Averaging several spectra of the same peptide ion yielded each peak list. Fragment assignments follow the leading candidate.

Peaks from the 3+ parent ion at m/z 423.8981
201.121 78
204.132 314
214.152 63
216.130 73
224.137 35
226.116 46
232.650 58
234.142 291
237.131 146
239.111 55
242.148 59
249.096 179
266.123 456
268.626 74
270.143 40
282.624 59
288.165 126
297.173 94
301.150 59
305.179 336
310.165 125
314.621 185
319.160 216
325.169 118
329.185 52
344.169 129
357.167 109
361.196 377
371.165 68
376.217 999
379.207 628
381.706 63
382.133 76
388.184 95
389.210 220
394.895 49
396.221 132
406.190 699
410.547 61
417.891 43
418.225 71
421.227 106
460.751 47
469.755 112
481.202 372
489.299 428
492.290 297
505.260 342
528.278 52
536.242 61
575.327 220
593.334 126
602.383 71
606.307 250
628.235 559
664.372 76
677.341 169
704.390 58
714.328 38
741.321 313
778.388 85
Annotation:
204.132 y2 +GK
319.160 y3 +D
406.190 y4 +S
505.260 y5 +V
606.307 y6 +T
677.341 y7 +A
778.388 y8 +T
266.123 b2 +HQ
379.207 b3 +L
492.290 b4 +I
593.334 b5 +T
297.173 b5++
664.372 b6 +A
301.150 y3-H2O
388.184 y4-H2O
249.096 b2-NH3
361.196 b3-H2O
575.327 b5-H2O
288.165 b5-H2O++
417.891 p-H2O+++
418.225 p-NH3+++
201.121 TV internal
214.152 QL-CO internal
242.148 QL internal
Peptide call: HQLITATVSDGK
Certainty: almost certain
PTMs: none; Molecular formula: C54H92N16O19; Monoisotopic mass: 1268.6725 Da

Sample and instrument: Species sampled: Zea mays. Fragmentation was carried out by CID.